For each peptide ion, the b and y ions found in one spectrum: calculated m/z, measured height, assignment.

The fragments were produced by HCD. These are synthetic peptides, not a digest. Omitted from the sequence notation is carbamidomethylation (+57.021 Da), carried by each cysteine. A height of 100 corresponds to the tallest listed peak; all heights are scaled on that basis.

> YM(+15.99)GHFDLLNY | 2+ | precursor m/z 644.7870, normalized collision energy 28
mz 182.081 | relInt 42 | label y1
mz 296.124 | relInt 61 | label y2
mz 311.106 | relInt 4 | label b2
mz 384.145 | relInt 10 | label b6^2
mz 409.208 | relInt 4 | label y3
mz 440.687 | relInt 20 | label b7^2
mz 497.229 | relInt 9 | label b8^2
mz 505.186 | relInt 9 | label b4
mz 554.250 | relInt 18 | label b9^2
mz 652.255 | relInt 11 | label b5
mz 767.282 | relInt 25 | label b6
mz 880.366 | relInt 96 | label b7
mz 978.468 | relInt 4 | label y8
mz 993.450 | relInt 100 | label b8
mz 1107.493 | relInt 33 | label b9
mz 1125.503 | relInt 2 | label y9

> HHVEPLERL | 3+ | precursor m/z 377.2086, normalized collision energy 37
mz 132.102 | relInt 8 | label y1
mz 138.066 | relInt 7 | label b2^2
mz 187.600 | relInt 2 | label b3^2
mz 275.125 | relInt 100 | label b2
mz 288.203 | relInt 15 | label y2
mz 357.190 | relInt 10 | label b6^2
mz 374.194 | relInt 21 | label b3
mz 417.246 | relInt 57 | label y3
mz 503.236 | relInt 9 | label b4
mz 530.330 | relInt 38 | label y4
mz 627.382 | relInt 30 | label y5

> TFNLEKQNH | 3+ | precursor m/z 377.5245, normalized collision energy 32
mz 156.077 | relInt 100 | label y1
mz 249.123 | relInt 11 | label b2
mz 270.120 | relInt 46 | label y2
mz 328.162 | relInt 10 | label y5^2
mz 384.704 | relInt 22 | label y6^2
mz 398.178 | relInt 22 | label y3
mz 441.725 | relInt 20 | label y7^2
mz 526.273 | relInt 53 | label y4
mz 655.316 | relInt 55 | label y5
mz 768.400 | relInt 23 | label y6
mz 882.443 | relInt 9 | label y7

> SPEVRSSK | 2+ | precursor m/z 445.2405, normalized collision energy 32
mz 147.113 | relInt 8 | label y1
mz 185.092 | relInt 13 | label b2
mz 234.145 | relInt 2 | label y2
mz 285.156 | relInt 1 | label b5^2
mz 314.135 | relInt 7 | label b3
mz 321.177 | relInt 2 | label y3
mz 353.198 | relInt 5 | label y6^2
mz 372.188 | relInt 2 | label b7^2
mz 401.725 | relInt 100 | label y7^2
mz 477.278 | relInt 7 | label y4
mz 569.304 | relInt 2 | label b5
mz 576.346 | relInt 22 | label y5
mz 656.336 | relInt 2 | label b6
mz 705.389 | relInt 45 | label y6
mz 743.368 | relInt 6 | label b7
mz 802.442 | relInt 8 | label y7

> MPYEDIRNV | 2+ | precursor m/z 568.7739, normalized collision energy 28
mz 229.101 | relInt 6 | label b2
mz 388.230 | relInt 4 | label y3
mz 392.164 | relInt 8 | label b3
mz 454.727 | relInt 4 | label y7^2
mz 501.314 | relInt 26 | label y4
mz 503.254 | relInt 100 | label y8^2
mz 510.234 | relInt 2 | label b8^2
mz 521.206 | relInt 3 | label b4
mz 616.341 | relInt 18 | label y5
mz 636.233 | relInt 5 | label b5
mz 745.384 | relInt 31 | label y6
mz 908.447 | relInt 47 | label y7
mz 1005.500 | relInt 38 | label y8

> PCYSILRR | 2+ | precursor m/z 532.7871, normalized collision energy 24
mz 175.119 | relInt 100 | label y1
mz 258.091 | relInt 50 | label b2
mz 404.245 | relInt 8 | label y6^2
mz 421.154 | relInt 13 | label b3
mz 444.304 | relInt 12 | label y3
mz 484.261 | relInt 41 | label y7^2
mz 508.186 | relInt 12 | label b4
mz 644.420 | relInt 14 | label y5
mz 807.484 | relInt 27 | label y6
mz 890.455 | relInt 71 | label b7
mz 967.514 | relInt 12 | label y7

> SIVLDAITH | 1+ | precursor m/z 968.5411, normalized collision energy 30
mz 156.077 | relInt 57 | label y1
mz 201.123 | relInt 33 | label b2
mz 257.124 | relInt 100 | label y2
mz 300.192 | relInt 59 | label b3
mz 370.208 | relInt 32 | label y3
mz 413.276 | relInt 13 | label b4
mz 441.246 | relInt 36 | label y4
mz 528.303 | relInt 32 | label b5
mz 556.273 | relInt 22 | label y5
mz 599.340 | relInt 64 | label b6
mz 669.357 | relInt 19 | label y6
mz 712.424 | relInt 9 | label b7
mz 768.425 | relInt 13 | label y7
mz 813.472 | relInt 12 | label b8

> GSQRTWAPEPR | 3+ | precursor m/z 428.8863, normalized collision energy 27
mz 145.061 | relInt 5 | label b2
mz 175.119 | relInt 3 | label y1
mz 249.637 | relInt 50 | label y4^2
mz 272.172 | relInt 48 | label y2
mz 285.156 | relInt 3 | label y5^2
mz 358.677 | relInt 4 | label b6^2
mz 394.196 | relInt 5 | label b7^2
mz 401.214 | relInt 6 | label y3
mz 429.220 | relInt 29 | label b4
mz 498.267 | relInt 100 | label y4
mz 506.770 | relInt 4 | label y8^2
mz 530.268 | relInt 5 | label b5
mz 569.304 | relInt 17 | label y5
mz 570.799 | relInt 17 | label y9^2
mz 716.347 | relInt 11 | label b6
mz 755.383 | relInt 1 | label y6
mz 787.385 | relInt 21 | label b7

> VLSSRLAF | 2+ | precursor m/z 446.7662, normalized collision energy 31
mz 166.086 | relInt 5 | label y1
mz 213.160 | relInt 9 | label b2
mz 237.123 | relInt 1 | label y2
mz 300.192 | relInt 2 | label b3
mz 506.309 | relInt 1 | label y4
mz 543.325 | relInt 1 | label b5
mz 593.341 | relInt 7 | label y5
mz 680.373 | relInt 100 | label y6
mz 727.446 | relInt 3 | label b7
mz 793.457 | relInt 26 | label y7

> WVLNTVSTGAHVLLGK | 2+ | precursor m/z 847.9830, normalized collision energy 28
mz 147.113 | relInt 5 | label y1
mz 204.134 | relInt 34 | label y2
mz 286.155 | relInt 93 | label b2
mz 317.218 | relInt 25 | label y3
mz 399.239 | relInt 18 | label b3
mz 430.302 | relInt 24 | label y4
mz 513.282 | relInt 8 | label b4
mz 529.371 | relInt 9 | label y5
mz 591.846 | relInt 5 | label y12^2
mz 614.330 | relInt 13 | label b5
mz 633.336 | relInt 4 | label b12^2
mz 648.867 | relInt 9 | label y13^2
mz 666.430 | relInt 11 | label y6
mz 689.878 | relInt 3 | label b13^2
mz 705.409 | relInt 48 | label y14^2
mz 713.398 | relInt 7 | label b6
mz 737.467 | relInt 6 | label y7
mz 754.943 | relInt 4 | label y15^2
mz 794.488 | relInt 22 | label y8
mz 895.536 | relInt 24 | label y9
mz 982.568 | relInt 100 | label y10
mz 1081.636 | relInt 44 | label y11
mz 1166.595 | relInt 6 | label b11
mz 1182.684 | relInt 31 | label y12
mz 1265.664 | relInt 8 | label b12
mz 1296.727 | relInt 38 | label y13
mz 1378.748 | relInt 9 | label b13
mz 1409.811 | relInt 44 | label y14
mz 1491.832 | relInt 10 | label b14
mz 1508.880 | relInt 2 | label y15

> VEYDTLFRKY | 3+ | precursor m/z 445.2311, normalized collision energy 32
mz 182.081 | relInt 13 | label y1
mz 229.118 | relInt 21 | label b2
mz 310.176 | relInt 7 | label y2
mz 363.719 | relInt 7 | label y5^2
mz 414.242 | relInt 22 | label y6^2
mz 466.277 | relInt 17 | label y3
mz 471.756 | relInt 23 | label y7^2
mz 553.287 | relInt 23 | label y8^2
mz 613.346 | relInt 100 | label y4
mz 617.809 | relInt 9 | label y9^2
mz 726.430 | relInt 47 | label y5
mz 827.477 | relInt 75 | label y6
mz 942.504 | relInt 76 | label y7
mz 1105.568 | relInt 2 | label y8

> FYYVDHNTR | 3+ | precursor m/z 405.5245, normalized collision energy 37
mz 175.119 | relInt 54 | label y1
mz 264.138 | relInt 27 | label y4^2
mz 276.167 | relInt 15 | label y2
mz 311.139 | relInt 2 | label b2
mz 321.651 | relInt 16 | label y5^2
mz 371.186 | relInt 6 | label y6^2
mz 390.210 | relInt 38 | label y3
mz 452.717 | relInt 4 | label y7^2
mz 527.268 | relInt 100 | label y4
mz 642.295 | relInt 55 | label y5
mz 741.364 | relInt 25 | label y6
mz 904.427 | relInt 7 | label y7

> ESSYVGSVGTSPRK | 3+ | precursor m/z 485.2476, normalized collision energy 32
mz 147.113 | relInt 2 | label y1
mz 217.082 | relInt 4 | label b2
mz 244.153 | relInt 1 | label y4^2
mz 294.677 | relInt 2 | label y5^2
mz 304.114 | relInt 1 | label b3
mz 323.188 | relInt 17 | label y6^2
mz 372.722 | relInt 24 | label y7^2
mz 400.267 | relInt 12 | label y3
mz 416.238 | relInt 15 | label y8^2
mz 444.749 | relInt 100 | label y9^2
mz 487.299 | relInt 20 | label y4
mz 494.283 | relInt 60 | label y10^2
mz 575.814 | relInt 10 | label y11^2
mz 588.346 | relInt 19 | label y5
mz 619.330 | relInt 8 | label y12^2
mz 645.368 | relInt 86 | label y6
mz 662.846 | relInt 2 | label y13^2
mz 744.436 | relInt 12 | label y7
mz 831.468 | relInt 6 | label y8
mz 888.490 | relInt 25 | label y9
mz 987.558 | relInt 5 | label y10